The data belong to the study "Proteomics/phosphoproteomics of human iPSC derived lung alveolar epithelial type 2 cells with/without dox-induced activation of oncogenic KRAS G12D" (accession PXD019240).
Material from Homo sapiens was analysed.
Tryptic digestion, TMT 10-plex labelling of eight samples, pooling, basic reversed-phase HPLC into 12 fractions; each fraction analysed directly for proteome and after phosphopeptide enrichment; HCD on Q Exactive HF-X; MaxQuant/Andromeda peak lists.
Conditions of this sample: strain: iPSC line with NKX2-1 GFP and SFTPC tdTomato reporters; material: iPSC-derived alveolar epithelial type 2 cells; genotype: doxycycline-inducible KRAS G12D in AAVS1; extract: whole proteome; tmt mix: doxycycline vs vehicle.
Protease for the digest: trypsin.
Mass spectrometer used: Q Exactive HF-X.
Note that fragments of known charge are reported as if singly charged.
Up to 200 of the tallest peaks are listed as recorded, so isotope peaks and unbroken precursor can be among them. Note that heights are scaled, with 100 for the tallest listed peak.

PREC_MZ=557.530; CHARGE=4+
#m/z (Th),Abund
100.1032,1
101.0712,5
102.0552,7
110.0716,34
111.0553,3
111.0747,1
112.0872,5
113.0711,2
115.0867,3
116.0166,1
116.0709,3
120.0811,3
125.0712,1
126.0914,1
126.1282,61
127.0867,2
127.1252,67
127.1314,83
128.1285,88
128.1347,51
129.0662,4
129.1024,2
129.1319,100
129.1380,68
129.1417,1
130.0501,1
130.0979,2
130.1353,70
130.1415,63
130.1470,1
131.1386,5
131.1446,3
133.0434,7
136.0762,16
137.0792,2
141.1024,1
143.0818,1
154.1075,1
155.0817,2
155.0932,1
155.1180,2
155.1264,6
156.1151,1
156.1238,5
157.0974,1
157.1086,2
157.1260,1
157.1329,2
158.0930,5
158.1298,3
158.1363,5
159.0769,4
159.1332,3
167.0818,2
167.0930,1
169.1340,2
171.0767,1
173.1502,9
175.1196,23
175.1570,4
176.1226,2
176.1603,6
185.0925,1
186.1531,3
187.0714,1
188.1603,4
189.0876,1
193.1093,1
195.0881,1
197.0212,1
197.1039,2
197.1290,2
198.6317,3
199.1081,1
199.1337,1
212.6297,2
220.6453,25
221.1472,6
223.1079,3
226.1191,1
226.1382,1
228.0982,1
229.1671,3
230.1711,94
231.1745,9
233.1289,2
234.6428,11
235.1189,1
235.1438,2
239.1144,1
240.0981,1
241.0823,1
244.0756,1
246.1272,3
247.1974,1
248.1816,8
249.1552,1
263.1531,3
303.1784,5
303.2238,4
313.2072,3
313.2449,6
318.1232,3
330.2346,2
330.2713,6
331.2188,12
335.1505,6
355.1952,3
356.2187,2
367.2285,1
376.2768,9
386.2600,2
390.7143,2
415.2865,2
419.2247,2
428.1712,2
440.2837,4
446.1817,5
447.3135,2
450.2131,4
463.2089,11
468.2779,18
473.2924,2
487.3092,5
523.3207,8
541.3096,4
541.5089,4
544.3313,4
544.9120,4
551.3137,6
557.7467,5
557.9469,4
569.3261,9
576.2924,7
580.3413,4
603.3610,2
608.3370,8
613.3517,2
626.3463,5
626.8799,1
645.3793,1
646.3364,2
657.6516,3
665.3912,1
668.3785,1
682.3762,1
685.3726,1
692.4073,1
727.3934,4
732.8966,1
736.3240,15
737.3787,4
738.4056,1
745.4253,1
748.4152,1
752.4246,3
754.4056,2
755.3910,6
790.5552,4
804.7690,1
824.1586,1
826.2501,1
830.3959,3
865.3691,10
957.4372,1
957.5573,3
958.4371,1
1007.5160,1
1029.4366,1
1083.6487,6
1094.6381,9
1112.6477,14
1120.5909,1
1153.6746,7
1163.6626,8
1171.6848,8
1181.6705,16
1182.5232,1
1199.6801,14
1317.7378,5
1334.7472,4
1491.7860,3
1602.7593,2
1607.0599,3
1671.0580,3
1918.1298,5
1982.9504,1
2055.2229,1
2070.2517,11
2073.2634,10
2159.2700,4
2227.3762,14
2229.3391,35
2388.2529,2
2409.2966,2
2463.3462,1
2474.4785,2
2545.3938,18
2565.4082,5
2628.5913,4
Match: [+229.1629]-THTGEK[+229.1629]SYEC[+57.0215]LQC[+57.0215]R
How sure: 0.99
Matched intensity: 70%
Bond coverage: 13 of 13
Protein: Zinc finger protein 567 (ZNF567, Q8N184)
Species: Homo sapiens
Neutral mass: 2226.091 Da
Stretches of unproven order: none
Assigned peaks: 175.1196 y1+ +R, 335.1505 y2+ +C[+57.0215], 463.2089 y3+ +Q, 576.2924 y4+ +L, 736.3240 y5+ +C[+57.0215], 865.3691 y6+ +E, 331.2188 b1+ +[+229.1629]-T, 468.2779 b2+ +H, 234.6428 b2++, 569.3261 b3+ +T, 626.3463 b4+ +G, 755.3910 b5+ +E, 1112.6477 b6+ +K[+229.1629], 1199.6801 b7+ +S, 1491.7860 b9+ +YE, 157.1086 y1-H2O+, 158.0930 y1-NH3+, 318.1232 y2-NH3+, 446.1817 y3-NH3+, 551.3137 b3-H2O+, 608.3370 b4-H2O+, 737.3787 b5-H2O+, 1094.6381 b6-H2O+, 1181.6705 b7-H2O+, 303.2238 a1+, 440.2837 a2+, 727.3934 a5+, 1171.6848 a7+, 544.3313 internal GEK[+229.1629], 645.3793 internal TGEK[+229.1629], 101.0712 imm. Q, 102.0552 imm. E, 110.0716 imm. H, 112.0872 imm. R-NH3, 133.0434 imm. C(cam), 136.0762 imm. Y, 230.1711 cleaved tag, 126.1282 reporter ion, 127.1252 reporter ion, 127.1314 reporter ion, 128.1285 reporter ion, 128.1347 reporter ion, 129.1319 reporter ion, 129.1380 reporter ion, 129.1417 reporter ion, 130.1353 reporter ion, 130.1415 reporter ion, 130.1470 reporter ion, 131.1386 reporter ion, 131.1446 reporter ion, 111.0747 imm. H 13C, 137.0792 imm. Y 13C, 176.1226 y1+ 13C, 231.1745 cleaved tag 13C, 235.1438 b2++ 13C